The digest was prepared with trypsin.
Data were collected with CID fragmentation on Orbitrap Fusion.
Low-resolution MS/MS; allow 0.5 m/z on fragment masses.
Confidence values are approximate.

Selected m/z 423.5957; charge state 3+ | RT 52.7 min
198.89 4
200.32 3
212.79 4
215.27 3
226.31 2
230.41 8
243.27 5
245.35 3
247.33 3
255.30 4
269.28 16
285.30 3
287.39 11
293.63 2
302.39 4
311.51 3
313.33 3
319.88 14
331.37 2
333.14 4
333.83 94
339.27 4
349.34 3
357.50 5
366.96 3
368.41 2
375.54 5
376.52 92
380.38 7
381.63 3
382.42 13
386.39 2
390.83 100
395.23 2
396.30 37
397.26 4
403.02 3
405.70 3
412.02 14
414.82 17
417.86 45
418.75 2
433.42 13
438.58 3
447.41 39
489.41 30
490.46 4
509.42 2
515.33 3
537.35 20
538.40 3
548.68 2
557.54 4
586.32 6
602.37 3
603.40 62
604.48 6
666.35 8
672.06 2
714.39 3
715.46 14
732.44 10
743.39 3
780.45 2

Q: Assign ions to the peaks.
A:
489.41  y2
603.40  y3
732.44  y4
537.35  b3
269.28  b3^2
666.35  b4
333.83  b4^2
780.45  b5
390.83  b5^2
447.41  b6^2
715.46  y4-NH3
396.30  a2
509.42  a3
417.86  p-H2O^3
490.46  y2 M+1
538.40  b3 M+1
604.48  y3 M+1

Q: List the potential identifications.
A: [TMT6plex]-GHIENLK[TMT6plex] - secure

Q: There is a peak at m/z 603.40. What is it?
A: m/z 603.40: y3, the last 3 residues (NLK), charge 1+.

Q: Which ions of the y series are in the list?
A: y2, y3 and y4.